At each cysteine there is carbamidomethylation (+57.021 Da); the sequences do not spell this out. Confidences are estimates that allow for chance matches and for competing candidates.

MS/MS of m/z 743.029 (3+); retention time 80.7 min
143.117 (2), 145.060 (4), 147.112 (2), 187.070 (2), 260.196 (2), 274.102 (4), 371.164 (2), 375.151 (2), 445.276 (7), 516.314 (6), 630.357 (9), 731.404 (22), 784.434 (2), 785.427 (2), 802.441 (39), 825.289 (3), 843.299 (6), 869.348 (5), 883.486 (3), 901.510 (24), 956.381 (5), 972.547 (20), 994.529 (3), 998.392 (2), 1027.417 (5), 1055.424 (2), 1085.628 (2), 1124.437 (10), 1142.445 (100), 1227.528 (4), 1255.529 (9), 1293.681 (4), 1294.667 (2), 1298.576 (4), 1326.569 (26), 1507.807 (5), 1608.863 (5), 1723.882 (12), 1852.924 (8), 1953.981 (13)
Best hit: no reliable match
Neutral mass: 2226.065 Da

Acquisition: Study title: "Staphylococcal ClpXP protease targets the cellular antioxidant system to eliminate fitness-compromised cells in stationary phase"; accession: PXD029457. The specimen is from Staphylococcus aureus. Protease used: trypsin. For these measurements the instrument was Orbitrap Fusion Lumos.